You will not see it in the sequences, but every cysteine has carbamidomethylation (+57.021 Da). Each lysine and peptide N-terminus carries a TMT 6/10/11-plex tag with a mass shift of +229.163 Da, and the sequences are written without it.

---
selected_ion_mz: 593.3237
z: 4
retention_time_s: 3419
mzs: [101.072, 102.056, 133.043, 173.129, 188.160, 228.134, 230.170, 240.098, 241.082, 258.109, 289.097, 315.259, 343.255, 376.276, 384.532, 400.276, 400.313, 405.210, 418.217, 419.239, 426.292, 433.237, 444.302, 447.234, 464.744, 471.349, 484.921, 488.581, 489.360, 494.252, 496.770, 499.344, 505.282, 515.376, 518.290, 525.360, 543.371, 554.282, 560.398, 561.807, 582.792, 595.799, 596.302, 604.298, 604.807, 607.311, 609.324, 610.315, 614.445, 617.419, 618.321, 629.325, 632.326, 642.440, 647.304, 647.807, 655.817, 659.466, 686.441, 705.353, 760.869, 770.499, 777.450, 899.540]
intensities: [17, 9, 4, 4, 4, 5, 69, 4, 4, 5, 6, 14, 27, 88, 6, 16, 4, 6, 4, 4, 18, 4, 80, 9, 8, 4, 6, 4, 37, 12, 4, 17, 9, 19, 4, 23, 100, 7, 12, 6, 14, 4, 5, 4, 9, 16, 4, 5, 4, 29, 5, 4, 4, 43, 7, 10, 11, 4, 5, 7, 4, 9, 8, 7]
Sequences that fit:
  ITVVQEVDTVEICGALK + a calcium ion in place of two protons (+37.947 Da) (site open), probability 90%
Species: Mus musculus | Observed mass: 2369.266 Da
Matched peaks:
101.072 → immonium Q
102.056 → immonium E
133.043 → immonium C(cam)
228.134 → internal-VQ
230.170 → whole tag
240.098 → internal-QE-H2O
258.109 → internal-QE
289.097 → internal-CGA
315.259 → a1
343.255 → b1
376.276 → y1
426.292 → b2-H2O
444.302 → b2
471.349 → y2-H2O
489.360 → y2
515.376 → a3
525.360 → b3-H2O
543.371 → b3
560.398 → y3
614.445 → a4
617.419 → y4
629.325 → y9 2+
642.440 → b4
770.499 → b5
777.450 → y5
899.540 → b6

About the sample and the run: The specimen is from Mus musculus. The proteins underwent trypsin digestion. Instrument: Q Exactive (fragmentation by HCD).